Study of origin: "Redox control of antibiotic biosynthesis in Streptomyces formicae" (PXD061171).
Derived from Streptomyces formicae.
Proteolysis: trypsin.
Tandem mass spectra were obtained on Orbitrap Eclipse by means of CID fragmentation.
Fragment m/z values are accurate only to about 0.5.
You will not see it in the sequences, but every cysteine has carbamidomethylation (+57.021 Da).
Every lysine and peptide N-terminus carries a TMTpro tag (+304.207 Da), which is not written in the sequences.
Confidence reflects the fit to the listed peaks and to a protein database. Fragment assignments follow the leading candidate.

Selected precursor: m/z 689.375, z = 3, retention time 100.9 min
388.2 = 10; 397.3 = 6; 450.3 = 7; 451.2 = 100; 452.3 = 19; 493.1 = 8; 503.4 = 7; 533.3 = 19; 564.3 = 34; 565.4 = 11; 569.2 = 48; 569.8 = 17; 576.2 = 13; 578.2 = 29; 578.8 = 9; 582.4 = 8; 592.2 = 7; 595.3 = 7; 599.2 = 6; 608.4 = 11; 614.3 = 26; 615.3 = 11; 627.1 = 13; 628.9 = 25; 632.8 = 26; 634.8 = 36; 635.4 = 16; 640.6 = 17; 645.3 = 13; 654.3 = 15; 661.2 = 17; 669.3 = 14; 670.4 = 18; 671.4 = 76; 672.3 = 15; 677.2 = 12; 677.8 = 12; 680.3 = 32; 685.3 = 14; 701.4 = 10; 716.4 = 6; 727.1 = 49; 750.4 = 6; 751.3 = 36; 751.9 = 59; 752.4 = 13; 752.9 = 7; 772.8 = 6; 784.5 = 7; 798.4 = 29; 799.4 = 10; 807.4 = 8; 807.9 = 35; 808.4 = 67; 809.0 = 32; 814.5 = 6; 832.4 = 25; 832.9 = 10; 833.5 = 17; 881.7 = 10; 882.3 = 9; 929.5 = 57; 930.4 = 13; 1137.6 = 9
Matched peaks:
451.2 → y3
614.3 → y4
685.3 → y5
798.4 → y6
1137.6 → y9
569.2 → y9^2
627.1 → y10^2
533.3 → b2
701.4 → b4
814.5 → b5
929.5 → b6
578.2 → b8^2
634.8 → b9^2
727.1 → b11^2
808.4 → b12^2
452.3 → y3+i
615.3 → y4+i
799.4 → y6+i
930.4 → b6+i
Suggested sequence: EVPALDPELIAYFER
How sure: 99%
Formula: C90[13C]7H149N19[15N]2O28; Calculated mass: 2065.1056 Da; Matched intensity: 43%; Bonds covered: 9 of 14; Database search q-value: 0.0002; From protein: Oxidoreductase with transcriptional repressor domain (KY5_7169, A0A291QKY2); Location: 376-390; Residues the ladder does not order: E1-V2, P3-A4, P7-E8, F13-R15